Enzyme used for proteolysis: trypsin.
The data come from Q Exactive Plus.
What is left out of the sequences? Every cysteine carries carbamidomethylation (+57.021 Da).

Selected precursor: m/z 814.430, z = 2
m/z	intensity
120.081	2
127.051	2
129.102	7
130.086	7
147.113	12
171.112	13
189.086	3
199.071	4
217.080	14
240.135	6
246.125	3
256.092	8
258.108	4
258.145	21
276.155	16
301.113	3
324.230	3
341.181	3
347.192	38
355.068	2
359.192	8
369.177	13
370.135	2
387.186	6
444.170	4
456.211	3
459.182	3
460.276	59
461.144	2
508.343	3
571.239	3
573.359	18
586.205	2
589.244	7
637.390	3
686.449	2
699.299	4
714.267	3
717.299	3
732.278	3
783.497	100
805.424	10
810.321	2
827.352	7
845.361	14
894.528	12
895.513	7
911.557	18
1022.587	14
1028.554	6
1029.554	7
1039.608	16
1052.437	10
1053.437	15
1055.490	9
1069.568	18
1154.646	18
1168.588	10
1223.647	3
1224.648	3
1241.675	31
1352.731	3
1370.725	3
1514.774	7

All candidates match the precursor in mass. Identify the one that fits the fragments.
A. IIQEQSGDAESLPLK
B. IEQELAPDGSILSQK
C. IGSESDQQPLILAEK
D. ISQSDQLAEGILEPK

C = IGSESDQQPLILAEK.

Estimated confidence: high
Annotation:
y1-H2O: 129.102
y1-NH3: 130.086
y1: 147.113
b2: 171.112
internal SE-CO: 189.086
internal SE-H2O: 199.071
internal SE: 217.080
b3-H2O: 240.135
b3: 258.145
y2: 276.155
internal PLI: 324.230
y3: 347.192
a4: 359.192
b4-H2O: 369.177
b4: 387.186
b5-H2O: 456.211
internal SDQQ: 459.182
y4: 460.276
b6-H2O: 571.239
y5: 573.359
b6: 589.244
internal PLILAE: 637.390
y6: 686.449
b7-H2O: 699.299
b7: 717.299
y7: 783.497
p-H2O++: 805.424
b8-H2O: 827.352
b8: 845.361
y8-NH3: 894.528
y8: 911.557
y9-NH3: 1022.587
y9: 1039.608
b10: 1055.490
y10: 1154.646
b11: 1168.588
y11-H2O: 1223.647
y11-NH3: 1224.648
y11: 1241.675
y12: 1370.725
y14: 1514.774